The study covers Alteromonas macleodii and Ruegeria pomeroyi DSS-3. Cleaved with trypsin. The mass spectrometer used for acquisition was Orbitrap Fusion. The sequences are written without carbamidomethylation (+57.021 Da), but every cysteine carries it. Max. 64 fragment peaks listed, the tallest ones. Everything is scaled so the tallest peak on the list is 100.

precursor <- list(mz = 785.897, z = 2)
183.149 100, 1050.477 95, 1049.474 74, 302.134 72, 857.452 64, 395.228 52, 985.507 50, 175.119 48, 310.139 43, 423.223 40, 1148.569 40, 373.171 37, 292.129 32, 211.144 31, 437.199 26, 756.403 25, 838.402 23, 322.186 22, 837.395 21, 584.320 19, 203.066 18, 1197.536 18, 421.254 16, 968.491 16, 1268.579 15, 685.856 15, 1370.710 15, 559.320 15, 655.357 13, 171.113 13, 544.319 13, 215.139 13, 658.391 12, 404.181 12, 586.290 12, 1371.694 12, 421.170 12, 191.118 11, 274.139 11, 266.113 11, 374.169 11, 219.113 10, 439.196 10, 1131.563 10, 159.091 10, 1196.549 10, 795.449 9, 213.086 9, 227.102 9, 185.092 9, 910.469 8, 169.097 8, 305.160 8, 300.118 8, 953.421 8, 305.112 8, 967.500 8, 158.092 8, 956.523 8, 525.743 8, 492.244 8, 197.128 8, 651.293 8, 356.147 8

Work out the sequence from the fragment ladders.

The precursor m/z of 785.897 at charge 2+ translates to a neutral mass of 1569.779 Da.

Here is the y series, read from the C-terminus and starting from water plus a proton (19.018):
y1 175.119: +156.101 = R
y2 322.186: +147.067 = F
y3 421.254: +99.068 = V
y4 584.320: +163.066 = Y
y5 655.357: +71.037 = A
y6 756.403: +101.046 = T
y7 857.452: +101.049 = T
y8 985.507: +128.055 = Q
y9 1148.569: +163.062 = Y
Step from the last y ion to MH+: 422.22 = residues left unassigned

b series, read from the N-terminus, starting from a proton (1.007):
b2 213.086: +212.079 = a mass that would fit D + P
b3 310.139: +97.053 = P
b4 423.223: +113.084 = L/I
b5 586.290: +163.067 = Y

These steps get as far as <212.079>PLYQTTAYVFR, leaving the gaps open. L = Leu or Ile.

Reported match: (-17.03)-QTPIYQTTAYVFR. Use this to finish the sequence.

212.079 Da is (-17.03)-QT, whose residues add up to 212.080.
Peptide mass: 1569.783 Da (calculated).

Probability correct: 0.99
Ions assigned: y(7) 857.452 | a(4) 395.228 | y(8) 985.507 | y(1) 175.119 | b(3) 310.139 | b(4) 423.223 | y(9) 1148.569 | b(3)-H2O 292.129 | internal-TTAY 437.199 | y(6) 756.403 | y(2) 322.186 | y(4) 584.320 | y(3) 421.254 | y(8)-NH3 968.491 | y(5) 655.357 | b(5) 586.290 | internal-TTA 274.139 | b(2) 213.086 | a(2) 185.092 | y(2)-NH3 305.160 | y(8)-H2O 967.500 | y(1)-NH3 158.092